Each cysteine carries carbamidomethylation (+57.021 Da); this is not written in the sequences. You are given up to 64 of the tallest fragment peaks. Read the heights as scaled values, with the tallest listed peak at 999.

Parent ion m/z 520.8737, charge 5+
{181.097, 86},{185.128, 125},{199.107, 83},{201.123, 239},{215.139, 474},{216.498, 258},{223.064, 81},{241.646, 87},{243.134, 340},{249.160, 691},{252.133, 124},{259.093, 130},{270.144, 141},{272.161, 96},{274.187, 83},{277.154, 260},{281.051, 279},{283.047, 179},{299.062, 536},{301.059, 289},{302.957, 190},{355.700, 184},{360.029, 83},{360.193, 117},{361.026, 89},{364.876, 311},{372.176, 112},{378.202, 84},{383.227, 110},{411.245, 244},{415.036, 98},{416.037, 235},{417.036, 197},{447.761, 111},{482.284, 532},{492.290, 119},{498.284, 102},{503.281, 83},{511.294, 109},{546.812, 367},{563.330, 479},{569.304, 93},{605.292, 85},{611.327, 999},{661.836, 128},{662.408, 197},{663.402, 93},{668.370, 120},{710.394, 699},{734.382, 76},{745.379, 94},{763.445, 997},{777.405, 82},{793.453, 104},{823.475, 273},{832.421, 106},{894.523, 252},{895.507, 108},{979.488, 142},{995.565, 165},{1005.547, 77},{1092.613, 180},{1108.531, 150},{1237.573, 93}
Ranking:
- SALEEFSKMKEEVPTALVEAHVR (probable, 90%)
Formula: C114H186N30O37S | Error: +0.2 ppm | Matched intensity: 37% | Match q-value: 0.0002 | Protein match: SWI/SNF complex subunit SMARCC2 (SMARCC2, Q8TAQ2) | Location: 695-717 | Taxon: Homo sapiens | Observed mass: 2599.332 Da
Marked peaks: 274.187 is y(2) +VR, 411.245 is y(3) +H, 482.284 is y(4) +A, 241.646 is y(4)(2+), 611.327 is y(5) +E, 710.394 is y(6) +V, 355.700 is y(6)(2+), 823.475 is y(7) +L, 894.523 is y(8) +A, 447.761 is y(8)(2+), 995.565 is y(9) +T, 498.284 is y(9)(2+), 1092.613 is y(10) +P, 546.812 is y(10)(2+), 364.876 is y(10)(3+), 272.161 is b(3) +SAL, 252.133 is internal PTA-H2O, 270.144 is internal PTA, 372.176 is internal LEE, 383.227 is internal PTAL

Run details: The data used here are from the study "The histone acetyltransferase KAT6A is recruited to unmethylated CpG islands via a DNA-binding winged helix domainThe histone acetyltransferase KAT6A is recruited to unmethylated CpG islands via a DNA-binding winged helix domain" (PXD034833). The material is from Homo sapiens. Peptides were produced with trypsin as the protease. Data were collected with HCD fragmentation on Q Exactive HF.